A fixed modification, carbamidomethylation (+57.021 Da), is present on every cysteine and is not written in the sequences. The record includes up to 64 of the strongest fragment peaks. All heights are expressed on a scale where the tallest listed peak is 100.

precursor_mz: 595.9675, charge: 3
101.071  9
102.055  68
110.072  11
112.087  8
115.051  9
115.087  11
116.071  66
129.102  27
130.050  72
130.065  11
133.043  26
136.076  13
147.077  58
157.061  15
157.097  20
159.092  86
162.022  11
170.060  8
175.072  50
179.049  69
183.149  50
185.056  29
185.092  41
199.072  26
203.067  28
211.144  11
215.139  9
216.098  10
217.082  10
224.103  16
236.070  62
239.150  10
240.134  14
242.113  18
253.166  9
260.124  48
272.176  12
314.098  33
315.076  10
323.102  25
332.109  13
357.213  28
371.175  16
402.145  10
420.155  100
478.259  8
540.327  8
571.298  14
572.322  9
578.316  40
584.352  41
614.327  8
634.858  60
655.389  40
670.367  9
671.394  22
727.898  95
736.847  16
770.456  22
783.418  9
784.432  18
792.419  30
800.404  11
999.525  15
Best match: DSEWIRSQEAGGRVVP
Estimated confidence: 99%
Close rivals: none in contention
Elemental formula: C76H120N24O26 | Monoisotopic mass: 1784.8806 Da | Taxon: Homo sapiens
Fragment annotation:
101.071  9 [Q immonium]
102.055  68 [E immonium]
110.072  11 [none]
112.087  8 [R-NH3 immonium]
115.051  9 [none]
115.087  11 [none]
116.071  66 [y1]
129.102  27 [none]
130.050  72 [none]
130.065  11 [none]
133.043  26 [none]
136.076  13 [none]
147.077  58 [none]
157.061  15 [none]
157.097  20 [none]
159.092  86 [W immonium]
162.022  11 [none]
170.060  8 [none]
175.072  50 [a2]
179.049  69 [none]
183.149  50 [none]
185.056  29 [b2-H2O]
185.092  41 [none]
199.072  26 [none]
203.067  28 [b2]
211.144  11 [none]
215.139  9 [y2]
216.098  10 [none]
217.082  10 [none]
224.103  16 [none]
236.070  62 [none]
239.150  10 [none]
240.134  14 [none]
242.113  18 [none]
253.166  9 [none]
260.124  48 [none]
272.176  12 [none]
314.098  33 [b3-H2O]
315.076  10 [none]
323.102  25 [none]
332.109  13 [b3]
357.213  28 [none]
371.175  16 [none]
402.145  10 [none]
420.155  100 [none]
478.259  8 [none]
540.327  8 [none]
571.298  14 [none]
572.322  9 [none]
578.316  40 [y11^2]
584.352  41 [y6]
614.327  8 [none]
634.858  60 [y12^2]
655.389  40 [y7]
670.367  9 [none]
671.394  22 [none]
727.898  95 [y13^2]
736.847  16 [b13^2]
770.456  22 [none]
783.418  9 [y14-H2O^2]
784.432  18 [y8]
792.419  30 [y14^2]
800.404  11 [none]
999.525  15 [y10]

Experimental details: Taxon: Homo sapiens. Recorded for this sample: strain: EBV-transformed B-lymphoblastoid cell line; material: cells; medium: RPMI with 10% fetal calf serum; extract: HLA-DQ bound peptides, anti-DQ affinity purification and acid elution; method: nano-LC C18, Q Exactive data-dependent acquisition, positive mode. Ion dissociation was performed by HCD.